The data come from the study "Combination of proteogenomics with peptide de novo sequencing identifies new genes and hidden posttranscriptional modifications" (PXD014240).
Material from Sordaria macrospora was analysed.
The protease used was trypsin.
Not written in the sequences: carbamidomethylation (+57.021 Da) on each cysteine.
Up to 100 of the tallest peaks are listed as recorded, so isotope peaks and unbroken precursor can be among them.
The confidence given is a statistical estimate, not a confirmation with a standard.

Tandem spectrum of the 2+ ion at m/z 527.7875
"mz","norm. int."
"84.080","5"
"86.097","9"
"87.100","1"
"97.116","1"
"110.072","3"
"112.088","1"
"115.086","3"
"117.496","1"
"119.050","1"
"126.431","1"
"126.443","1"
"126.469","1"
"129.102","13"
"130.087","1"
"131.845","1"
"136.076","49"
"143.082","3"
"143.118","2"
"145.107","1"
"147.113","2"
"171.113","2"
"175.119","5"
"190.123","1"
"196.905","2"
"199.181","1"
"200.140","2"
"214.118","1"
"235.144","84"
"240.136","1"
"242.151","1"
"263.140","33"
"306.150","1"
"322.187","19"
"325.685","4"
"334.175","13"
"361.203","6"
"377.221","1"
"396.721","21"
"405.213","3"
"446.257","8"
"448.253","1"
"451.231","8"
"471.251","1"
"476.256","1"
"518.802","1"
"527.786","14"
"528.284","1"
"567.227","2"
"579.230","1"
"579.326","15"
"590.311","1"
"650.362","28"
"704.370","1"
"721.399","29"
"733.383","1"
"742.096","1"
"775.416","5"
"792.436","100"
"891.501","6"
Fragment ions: y1 +R (175.12), y2 +F (322.19), y3 +E (451.23), y4 +K (579.33), y5 +A (650.36), y5²⁺ (325.69), y6 +A (721.40), y6²⁺ (361.20), y7 +A (792.44), y7²⁺ (396.72), y8 +V (891.50), y8²⁺ (446.26), b2 +YV (263.14), b3 +A (334.18), b4 +A (405.21), b7 +AKE (733.38), y6-NH3 (704.37), y7-NH3 (775.42), a2 (235.14), a4 (377.22), precursor²⁺ (527.79), internal AA-CO (115.09), internal AA (143.08), internal VA-CO (143.12), internal VA (171.11), internal AK (200.14), internal AAA (214.12), internal VAA (242.15), imm K-NH3 (84.08), imm R-NH3 (112.09), imm Y (136.08), precursor²⁺ isotope (528.28)
Top candidate: YVAAAKEFR
Confidence in the match: 99%
Runners-up: none
Mods: none | Formula: C49H75N13O13 | Calculated monoisotopic mass: 1053.5607 Da | Bonds covered: 8 of 8 | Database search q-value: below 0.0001